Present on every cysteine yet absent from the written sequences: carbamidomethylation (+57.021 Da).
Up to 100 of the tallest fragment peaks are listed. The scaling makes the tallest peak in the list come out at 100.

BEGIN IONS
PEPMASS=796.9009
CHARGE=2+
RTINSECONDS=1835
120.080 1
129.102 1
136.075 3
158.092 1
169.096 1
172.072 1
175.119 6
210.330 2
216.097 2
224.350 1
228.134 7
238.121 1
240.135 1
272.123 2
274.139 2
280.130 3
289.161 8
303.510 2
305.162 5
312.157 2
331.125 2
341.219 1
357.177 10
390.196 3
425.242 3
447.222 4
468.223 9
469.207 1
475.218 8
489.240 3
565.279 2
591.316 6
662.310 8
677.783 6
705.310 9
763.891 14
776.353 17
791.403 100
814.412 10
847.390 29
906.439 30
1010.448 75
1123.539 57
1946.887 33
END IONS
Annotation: y1 +R (175.119); y3 +GG (289.161); y7 (705.310); y8 +A (776.353); y9 +A (847.390); y10 +Y (1010.448); y11 +L (1123.539); b2 +VQ (228.134); b3 +E (357.177); y1-NH3 (158.092); immonium Y (136.075)
Rank 1: VQEILYAATAEDGGR
Match confidence: very high, 99%
Theoretical neutral mass: 1591.7842 Da
Mass error: +1.9 ppm
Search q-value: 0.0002
From protein: Microtubule-associated protein EB1 (CHLRE_17g741200v5, Q84TR5)
Position in protein: 242-256
Precursor neutral mass: 1591.787 Da
Order not fixed by the main ion series: V1-Q2, T9-D12

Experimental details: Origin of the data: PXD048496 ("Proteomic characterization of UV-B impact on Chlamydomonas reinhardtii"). Organism(s): Chlamydomonas reinhardtii. Sample conditions: material: cells, membrane-enriched pellet; treatment: UV-B; time: 16 h; medium: High Salt Medium. Digest: trypsin. Acquisition instrument: Q Exactive HF.